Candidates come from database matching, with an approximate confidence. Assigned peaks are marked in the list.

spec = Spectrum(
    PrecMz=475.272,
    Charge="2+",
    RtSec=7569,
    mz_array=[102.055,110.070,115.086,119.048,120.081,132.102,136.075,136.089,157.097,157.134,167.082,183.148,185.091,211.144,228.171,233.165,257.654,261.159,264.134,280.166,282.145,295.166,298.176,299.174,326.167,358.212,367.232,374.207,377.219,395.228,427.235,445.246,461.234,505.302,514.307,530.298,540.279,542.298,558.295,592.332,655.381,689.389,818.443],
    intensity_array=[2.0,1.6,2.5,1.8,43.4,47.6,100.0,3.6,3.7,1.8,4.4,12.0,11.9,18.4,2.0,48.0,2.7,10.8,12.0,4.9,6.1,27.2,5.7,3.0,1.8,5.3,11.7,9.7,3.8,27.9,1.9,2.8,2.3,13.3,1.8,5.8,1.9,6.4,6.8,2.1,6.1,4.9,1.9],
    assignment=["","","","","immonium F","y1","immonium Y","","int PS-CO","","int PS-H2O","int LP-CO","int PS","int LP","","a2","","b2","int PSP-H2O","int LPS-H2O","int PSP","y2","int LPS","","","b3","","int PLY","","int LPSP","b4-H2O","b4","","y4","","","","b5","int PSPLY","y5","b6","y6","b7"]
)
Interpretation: FLPSPLYL (very high)
Modified residues: none; Matched intensity: 90%; Precursor neutral mass: 948.529 Da; Cleavage: one end was not made by the enzyme

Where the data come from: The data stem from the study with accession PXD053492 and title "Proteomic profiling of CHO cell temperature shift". The specimen is from Cricetulus griseus. Conditions of this sample: strain: CHO-K1 (monoclonal antibody producing); material: cells; medium: SFM-II; treatment: 37 °C (no shift). Proteins were proteolysed with trypsin. Spectra were recorded on Orbitrap Eclipse using HCD fragmentation.